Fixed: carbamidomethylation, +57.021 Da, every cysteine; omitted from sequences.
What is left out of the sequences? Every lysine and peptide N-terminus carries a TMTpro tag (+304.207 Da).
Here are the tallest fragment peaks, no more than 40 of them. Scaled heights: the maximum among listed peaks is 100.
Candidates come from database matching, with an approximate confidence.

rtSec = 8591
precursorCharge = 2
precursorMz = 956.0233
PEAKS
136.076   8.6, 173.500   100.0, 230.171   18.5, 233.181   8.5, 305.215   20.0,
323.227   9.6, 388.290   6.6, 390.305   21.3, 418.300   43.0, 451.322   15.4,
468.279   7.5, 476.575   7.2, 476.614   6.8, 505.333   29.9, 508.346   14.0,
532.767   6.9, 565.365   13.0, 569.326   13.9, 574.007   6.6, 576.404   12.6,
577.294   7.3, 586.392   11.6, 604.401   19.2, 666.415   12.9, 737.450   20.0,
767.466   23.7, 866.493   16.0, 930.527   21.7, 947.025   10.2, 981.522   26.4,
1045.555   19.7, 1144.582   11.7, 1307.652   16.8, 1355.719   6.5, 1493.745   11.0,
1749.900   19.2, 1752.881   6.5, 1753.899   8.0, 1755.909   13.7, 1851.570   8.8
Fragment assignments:
m/z 451.322: y1 +K
m/z 508.346: y2 +G
m/z 565.365: y3 +G
m/z 666.415: y4 +T
m/z 737.450: y5 +A
m/z 866.493: y6 +E
m/z 981.522: y7 +N(+0.98)
m/z 1144.582: y8 +Y
m/z 1307.652: y9 +Y
m/z 1493.745: y11 +SV
m/z 418.300: b1 +I
m/z 505.333: b2 +S
m/z 604.401: b3 +V
m/z 767.466: b4 +Y
m/z 930.527: b5 +Y
m/z 1045.555: b6 +N(+0.98)
m/z 586.392: b3-H2O
m/z 390.305: a1
m/z 576.404: a3
m/z 947.025: prec-H2O^2
m/z 136.076: immonium Y
m/z 305.215: intact tag
Peptide call: ISVYYN(+0.98)EATGGK
Estimated probability: 0.99
Modified residues: deamidation on N6
Elemental formula: C74[13C]14H137N15[15N]4O27
Precursor error: +2.0 ppm
Matched intensity: 60%
Cleavages seen: 11 of 11
Order taken from the database: none

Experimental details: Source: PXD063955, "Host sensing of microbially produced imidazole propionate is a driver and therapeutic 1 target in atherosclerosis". This sample is of Mus musculus origin. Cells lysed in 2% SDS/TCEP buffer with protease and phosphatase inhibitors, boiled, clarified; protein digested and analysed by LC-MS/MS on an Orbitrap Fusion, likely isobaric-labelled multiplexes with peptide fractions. The proteins were cleaved with trypsin. MS2 spectra: HCD, acquired on Orbitrap Fusion.